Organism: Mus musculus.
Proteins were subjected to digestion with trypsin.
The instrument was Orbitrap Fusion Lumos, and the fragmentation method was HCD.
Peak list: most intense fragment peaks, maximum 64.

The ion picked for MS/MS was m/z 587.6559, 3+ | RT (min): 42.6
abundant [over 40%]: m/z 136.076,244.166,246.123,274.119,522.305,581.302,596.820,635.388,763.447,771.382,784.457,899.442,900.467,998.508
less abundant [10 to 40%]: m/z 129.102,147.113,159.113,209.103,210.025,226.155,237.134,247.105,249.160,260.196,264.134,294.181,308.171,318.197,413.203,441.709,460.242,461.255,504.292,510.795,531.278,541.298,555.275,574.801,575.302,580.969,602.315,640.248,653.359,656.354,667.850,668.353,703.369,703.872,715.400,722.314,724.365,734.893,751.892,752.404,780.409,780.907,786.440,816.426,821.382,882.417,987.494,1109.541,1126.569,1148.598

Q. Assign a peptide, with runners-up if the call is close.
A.
- HAVTLLQVQDC(cam)HVLK [99%]

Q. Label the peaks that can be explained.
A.
ion	m/z
b5	522.305
b6	635.388
y7	899.442
y8	998.508
b7	763.447
y6	771.382
b5-18	504.292
y7-17	882.417
b2	209.103
y1	147.113
y1-18	129.102
y11-17^2	668.353
b6^2	318.197
y9-17	1109.541
y5	656.354
y7-17^2	441.709
y9	1126.569
y9-17^2	555.275
b3	308.171
y2	260.196